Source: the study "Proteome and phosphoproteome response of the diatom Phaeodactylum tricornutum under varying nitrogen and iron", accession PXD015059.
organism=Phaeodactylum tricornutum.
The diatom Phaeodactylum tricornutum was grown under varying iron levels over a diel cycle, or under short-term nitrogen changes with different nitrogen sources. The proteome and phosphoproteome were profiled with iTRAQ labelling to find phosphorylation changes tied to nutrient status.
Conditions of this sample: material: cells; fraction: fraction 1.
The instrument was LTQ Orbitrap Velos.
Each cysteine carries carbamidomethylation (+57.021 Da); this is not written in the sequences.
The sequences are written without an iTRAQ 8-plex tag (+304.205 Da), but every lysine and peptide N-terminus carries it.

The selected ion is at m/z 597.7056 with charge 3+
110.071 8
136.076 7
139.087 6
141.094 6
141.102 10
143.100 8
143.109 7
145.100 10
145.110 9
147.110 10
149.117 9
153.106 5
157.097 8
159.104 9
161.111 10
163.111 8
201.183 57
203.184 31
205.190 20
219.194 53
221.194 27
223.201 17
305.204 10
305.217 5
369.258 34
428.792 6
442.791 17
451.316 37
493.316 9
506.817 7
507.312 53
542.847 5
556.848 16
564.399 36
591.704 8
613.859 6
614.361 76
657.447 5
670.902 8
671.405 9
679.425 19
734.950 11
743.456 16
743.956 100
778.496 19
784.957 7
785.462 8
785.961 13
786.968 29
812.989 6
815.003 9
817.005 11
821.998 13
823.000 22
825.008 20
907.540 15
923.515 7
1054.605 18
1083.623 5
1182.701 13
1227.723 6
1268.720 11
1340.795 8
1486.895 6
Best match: KFEVDLK, probability 0.99
PTMs: only the fixed ones | Calculated mass: 1790.1070 Da | Explained intensity: 35% | Bond coverage: 6 of 6 | Order not shown by the fragments: none
Fragment annotation:
110.071 8 ?
136.076 7 ?
139.087 6 ?
141.094 6 ?
141.102 10 ?
143.100 8 ?
143.109 7 ?
145.100 10 ?
145.110 9 ?
147.110 10 ?
149.117 9 ?
153.106 5 ?
157.097 8 ?
159.104 9 ?
161.111 10 ?
163.111 8 ?
201.183 57 ?
203.184 31 ?
205.190 20 ?
219.194 53 ?
221.194 27 ?
223.201 17 ?
305.204 10 ?
305.217 5 ?
369.258 34 b1 2+
428.792 6 ?
442.791 17 b2 2+
451.316 37 y1
493.316 9 ?
506.817 7 ?
507.312 53 b3 2+
542.847 5 ?
556.848 16 b4 2+
564.399 36 y2
591.704 8 parent-H2O 3+
613.859 6 ?
614.361 76 b5 2+
657.447 5 ?
670.902 8 b6 2+
671.405 9 b6 2+ M+1
679.425 19 y3
734.950 11 ?
743.456 16 ?
743.956 100 ?
778.496 19 y4
784.957 7 ?
785.462 8 ?
785.961 13 ?
786.968 29 ?
812.989 6 ?
815.003 9 ?
817.005 11 ?
821.998 13 ?
823.000 22 ?
825.008 20 ?
907.540 15 y5
923.515 7 ?
1054.605 18 y6
1083.623 5 ?
1182.701 13 ?
1227.723 6 b5
1268.720 11 ?
1340.795 8 b6
1486.895 6 ?